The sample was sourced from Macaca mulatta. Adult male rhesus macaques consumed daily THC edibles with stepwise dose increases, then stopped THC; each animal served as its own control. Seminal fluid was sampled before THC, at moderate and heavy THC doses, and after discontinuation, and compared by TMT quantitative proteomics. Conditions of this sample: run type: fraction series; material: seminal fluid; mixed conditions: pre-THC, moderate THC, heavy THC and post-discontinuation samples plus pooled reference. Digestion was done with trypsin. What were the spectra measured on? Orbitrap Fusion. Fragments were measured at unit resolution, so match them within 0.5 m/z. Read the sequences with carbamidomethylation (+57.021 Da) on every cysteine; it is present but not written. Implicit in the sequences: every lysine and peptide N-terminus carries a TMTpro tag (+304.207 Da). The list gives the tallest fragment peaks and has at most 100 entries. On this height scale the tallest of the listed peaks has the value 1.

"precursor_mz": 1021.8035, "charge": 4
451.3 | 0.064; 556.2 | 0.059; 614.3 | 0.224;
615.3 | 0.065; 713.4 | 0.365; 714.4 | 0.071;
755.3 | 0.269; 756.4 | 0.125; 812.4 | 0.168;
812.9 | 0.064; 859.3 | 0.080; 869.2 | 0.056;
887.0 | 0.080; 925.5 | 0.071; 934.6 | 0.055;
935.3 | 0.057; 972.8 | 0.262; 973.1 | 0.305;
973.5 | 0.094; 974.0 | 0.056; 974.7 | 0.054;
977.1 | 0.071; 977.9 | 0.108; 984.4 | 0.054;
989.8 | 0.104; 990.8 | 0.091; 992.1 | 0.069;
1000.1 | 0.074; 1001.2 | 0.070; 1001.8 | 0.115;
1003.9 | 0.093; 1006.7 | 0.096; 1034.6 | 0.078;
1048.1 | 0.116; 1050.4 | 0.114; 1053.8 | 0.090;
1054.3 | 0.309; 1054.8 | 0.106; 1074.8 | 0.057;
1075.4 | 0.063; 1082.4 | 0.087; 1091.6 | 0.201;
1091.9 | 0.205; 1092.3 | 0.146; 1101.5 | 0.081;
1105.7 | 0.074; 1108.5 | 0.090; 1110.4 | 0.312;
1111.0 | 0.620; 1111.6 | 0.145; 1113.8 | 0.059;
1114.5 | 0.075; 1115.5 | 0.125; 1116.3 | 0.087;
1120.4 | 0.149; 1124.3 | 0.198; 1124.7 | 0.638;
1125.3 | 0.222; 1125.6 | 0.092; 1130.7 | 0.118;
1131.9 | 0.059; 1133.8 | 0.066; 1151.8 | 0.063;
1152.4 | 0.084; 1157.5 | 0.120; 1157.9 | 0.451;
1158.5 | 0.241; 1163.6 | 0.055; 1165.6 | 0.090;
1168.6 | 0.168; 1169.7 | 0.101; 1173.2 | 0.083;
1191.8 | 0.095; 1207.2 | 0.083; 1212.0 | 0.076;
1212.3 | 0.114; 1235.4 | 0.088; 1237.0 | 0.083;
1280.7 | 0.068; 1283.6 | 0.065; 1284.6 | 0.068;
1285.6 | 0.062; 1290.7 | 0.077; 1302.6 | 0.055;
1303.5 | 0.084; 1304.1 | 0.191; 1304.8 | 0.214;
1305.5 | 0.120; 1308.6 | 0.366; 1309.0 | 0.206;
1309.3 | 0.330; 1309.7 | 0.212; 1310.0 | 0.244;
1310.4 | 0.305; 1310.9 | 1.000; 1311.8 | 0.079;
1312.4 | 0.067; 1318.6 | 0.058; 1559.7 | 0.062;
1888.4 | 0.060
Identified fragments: 451.3 y(1); 614.3 y(2); 713.4 y(3); 812.4 y(4); 925.5 y(5); 1168.6 y(7); 1283.6 y(8); 887.0 y(10)^2; 1001.8 y(12)^2; 1111.0 y(23)^3; 1237.0 y(26)^3; 755.3 b(4); 556.2 b(7)^2; 973.1 b(20)^3; 1054.3 b(22)^3; 1091.6 b(23)^3; 1124.7 b(24)^3; 1157.9 b(25)^3; 1304.8 y(17)-H2O^2; 615.3 y(2) M+1; 714.4 y(3) M+1; 756.4 b(4) M+1; 1169.7 y(7) M+1
Plausible peptides:
- AYTDLSRPYSLFSYNTQGKDNELVVYK (0.99)
PTMs: only the fixed ones
Chemical formula: C168[13C]21H290N38[15N]6O55
Share of listed intensity explained: 34%
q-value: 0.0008
Protein: Pentraxin family member (APCS, F7H1V9)
Location: 58-84
Measured neutral mass: 4083.185 Da
Residues whose order the peaks leave open: Y2-D4, L5-R7, P8-N15, T16-Q17, G18-K19, N21-E22